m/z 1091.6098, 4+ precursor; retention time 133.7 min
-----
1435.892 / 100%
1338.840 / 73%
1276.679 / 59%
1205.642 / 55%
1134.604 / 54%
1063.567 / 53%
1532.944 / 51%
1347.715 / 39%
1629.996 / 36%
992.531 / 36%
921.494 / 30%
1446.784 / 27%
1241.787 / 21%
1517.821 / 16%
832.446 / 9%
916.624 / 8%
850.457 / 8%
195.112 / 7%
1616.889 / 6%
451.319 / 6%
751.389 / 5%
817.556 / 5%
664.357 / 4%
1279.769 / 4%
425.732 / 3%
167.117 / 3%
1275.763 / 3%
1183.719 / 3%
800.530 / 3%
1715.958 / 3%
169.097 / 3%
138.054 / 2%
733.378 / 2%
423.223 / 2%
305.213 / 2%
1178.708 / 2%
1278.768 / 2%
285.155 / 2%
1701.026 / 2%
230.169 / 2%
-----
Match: [TMTpro]-GSSGASVAAAAAAAVAVVESMVTATEVAPPPPPVEVPIRK[TMTpro]
Certainty: high, 99%
Other contenders: none close
Modifications: a TMTpro tag on the N-terminus and a TMTpro tag on K40; Formula: C181[13C]14H326N46[15N]4O59S; Calculated mass: 4362.4118 Da; Precursor mass error: -0.4 ppm; Bond coverage: 23 of 39; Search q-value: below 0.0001; Source protein: Chromodomain-helicase-DNA-binding protein 4 (Chd4, Q6PDQ2); Residues: 213-252; Organism: Mus musculus; Precursor neutral mass: 4362.410 Da; Stretches of unproven order: G1-A5, E19-V27, P33-E35, P37-R39
Peak labels: y10 1435.892 | y9 1338.840 | b13 1276.679 | b12 1205.642 | b11 1134.604 | b10 1063.567 | y11 1532.944 | b14 1347.715 | y12 1629.996 | b9 992.531 | b8 921.494 | b15 1446.784 | y8 1241.787 | b16 1517.821 | b7-H2O 832.446 | y5 916.624 | b7 850.457 | int(PP) 195.112 | b17 1616.889 | y1 451.319 | b6 751.389 | y4 817.556 | b5 664.357 | int(PP-CO) 167.117 | y4-NH3 800.530 | b18 1715.958 | int(AP) 169.097 | b6-H2O 733.378 | int(PPVE) 423.223 | cleaved tag 305.213 | int(AAAA) 285.155 | y13 1701.026

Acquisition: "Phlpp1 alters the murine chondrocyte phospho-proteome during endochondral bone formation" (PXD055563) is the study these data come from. Organism(s): Mus musculus. Conditions of this sample: material: chondrocytes; extract: total protein (unenriched); fraction: 09. Digested with trypsin. The experiment used Orbitrap Fusion Lumos as its mass spectrometer.